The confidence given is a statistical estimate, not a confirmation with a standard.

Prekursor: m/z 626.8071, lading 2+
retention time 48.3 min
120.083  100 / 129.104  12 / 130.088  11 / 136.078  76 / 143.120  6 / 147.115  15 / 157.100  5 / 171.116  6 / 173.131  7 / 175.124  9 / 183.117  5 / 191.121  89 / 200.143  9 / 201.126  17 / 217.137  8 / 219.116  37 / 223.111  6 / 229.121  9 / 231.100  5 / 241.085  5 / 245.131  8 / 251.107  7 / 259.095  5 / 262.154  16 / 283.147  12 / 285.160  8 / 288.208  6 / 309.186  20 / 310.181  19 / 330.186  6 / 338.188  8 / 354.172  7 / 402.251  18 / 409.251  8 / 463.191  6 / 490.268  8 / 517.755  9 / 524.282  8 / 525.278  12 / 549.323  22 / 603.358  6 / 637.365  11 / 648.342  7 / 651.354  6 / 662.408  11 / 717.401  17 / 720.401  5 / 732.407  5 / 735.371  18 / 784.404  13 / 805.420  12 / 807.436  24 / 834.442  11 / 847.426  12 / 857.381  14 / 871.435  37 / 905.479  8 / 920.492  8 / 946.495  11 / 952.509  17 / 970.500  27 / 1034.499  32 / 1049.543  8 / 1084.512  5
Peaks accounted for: 120.083 [imm. F], 129.104 [y1-H2O], 130.088 [y1-NH3], 136.078 [imm. Y], 147.115 [y1], 191.121 [a2], 219.116 [b2], 223.111 [internal-YS-CO], 229.121 [internal-LD], 251.107 [internal-YS], 310.181 [y2], 409.251 [y3], 463.191 [internal-SM(ox)LD], 517.755 [y8^2], 524.282 [y4], 637.365 [y5], 720.401 [y6-CH4SO], 784.404 [y6], 807.436 [y7-CH4SO], 871.435 [y7], 970.500 [y8-CH4SO], 1034.499 [y8]
Best match: AFYSM(ox)LDVYK (confidence 99%)
Elemental formula: C59H85N11O17S
Precursor error: +12.0 ppm
Backbone bonds with an ion: 8 of 9
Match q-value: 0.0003
Source protein: Uncharacterized protein (BTBSAS_110049, A0A1D2KJ00)
Location: 102-111
Measured neutral mass: 1251.600 Da
Order not shown by the fragments: A1-F2
Looks chimeric with: ISFAVSSAIDSR, 2+, precursor 626.84. Ions: 175.124 [y1], 201.126 [b2], 262.154 [y2], 490.268 [y4], 648.342 [y6], 735.371 [y7], 834.442 [y8], 905.479 [y9]

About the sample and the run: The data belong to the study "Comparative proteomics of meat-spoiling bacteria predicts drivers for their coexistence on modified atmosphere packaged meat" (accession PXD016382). Experimental condition: material: bacterial cells; medium: meat simulation medium; time: exponential growth phase. The proteins were cleaved with trypsin. Setup: Q Exactive HF-X, HCD.